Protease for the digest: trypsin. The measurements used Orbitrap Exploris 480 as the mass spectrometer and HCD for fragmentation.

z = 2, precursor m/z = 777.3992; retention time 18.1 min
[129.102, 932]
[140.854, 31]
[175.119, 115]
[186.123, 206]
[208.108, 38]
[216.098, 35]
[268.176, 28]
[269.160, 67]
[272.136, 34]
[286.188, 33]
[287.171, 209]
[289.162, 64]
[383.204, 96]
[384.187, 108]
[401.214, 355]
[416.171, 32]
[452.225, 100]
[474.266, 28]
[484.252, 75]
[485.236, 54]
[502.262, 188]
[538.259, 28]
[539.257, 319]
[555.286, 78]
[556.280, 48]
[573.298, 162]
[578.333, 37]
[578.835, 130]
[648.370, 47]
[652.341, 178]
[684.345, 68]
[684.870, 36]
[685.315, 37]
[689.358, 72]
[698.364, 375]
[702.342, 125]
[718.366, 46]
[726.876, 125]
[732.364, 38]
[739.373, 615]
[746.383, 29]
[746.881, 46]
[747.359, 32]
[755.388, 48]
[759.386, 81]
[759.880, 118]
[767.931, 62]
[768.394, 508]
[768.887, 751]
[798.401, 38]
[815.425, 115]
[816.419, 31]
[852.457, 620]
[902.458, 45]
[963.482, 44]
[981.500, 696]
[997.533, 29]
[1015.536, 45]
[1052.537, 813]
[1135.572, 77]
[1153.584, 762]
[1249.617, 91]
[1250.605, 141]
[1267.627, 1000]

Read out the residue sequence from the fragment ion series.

Precursor at m/z 777.3992 and 2+, hence neutral mass 1552.784 Da.

y series read C-terminus first; origin at water plus a proton (19.018):
y1 175.119: +156.101 = R
y2 289.162: +114.043 = N
y3 452.225: +163.063 = Y
y4 539.257: +87.032 = S
y5 652.341: +113.084 = L/I
y6 739.373: +87.032 = S
y7 852.457: +113.084 = L/I
y8 981.500: +129.043 = E
y9 1052.537: +71.037 = A
y10 1153.584: +101.047 = T
y11 1267.627: +114.043 = N
MH+ exceeds the last y ion by 286.16, corresponding to a gap (residues unknown)

b ions, from the N-terminus, starting at a proton (1.007):
b(n) 287.171: +286.164 = a gap (residues unknown)
b(n) 401.214: +114.043 = N
b(n) 502.262: +101.048 = T
b(n) 573.298: +71.036 = A
b(n) 702.342: +129.044 = E
b(n) 815.425: +113.083 = L/I
b(n) 902.458: +87.033 = S
b(n) 1015.536: +113.078 = L/I

These singly charged ions give only part of the sequence: (286.164 Da)NTAELSLSYNR. Read L as L or I.

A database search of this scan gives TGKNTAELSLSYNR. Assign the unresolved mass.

286.164: TGK, 286.164 by calculation
The whole peptide comes to 1552.785 Da, against 1552.784 measured.

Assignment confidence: confident
Ions assigned:
y11: 1267.627
y9: 1052.537
y10: 1153.584
p-17^2: 768.887
y8: 981.500
y7: 852.457
y6: 739.373
p-18^2: 768.394
y12^2: 698.364
b4: 401.214
y4: 539.257
b3: 287.171
int GK: 186.123
b5: 502.262
y5: 652.341
b6: 573.298
y11-17: 1250.605
b7: 702.342
y13^2: 726.876
y1: 175.119
b8: 815.425
b4-17: 384.187
y3: 452.225
b4-18: 383.204
y11-18: 1249.617
b6-18: 555.286
y10-18: 1135.572
b5-18: 484.252
y12-18^2: 689.358
b3-18: 269.160
y2: 289.162
b5-17: 485.236
y13-17^2: 718.366
b10: 1015.536
b9: 902.458
y8-18: 963.482
b8-17: 798.401
b7-17: 685.315
int NT: 216.098
y2-17: 272.136
b10-18: 997.533
a5: 474.266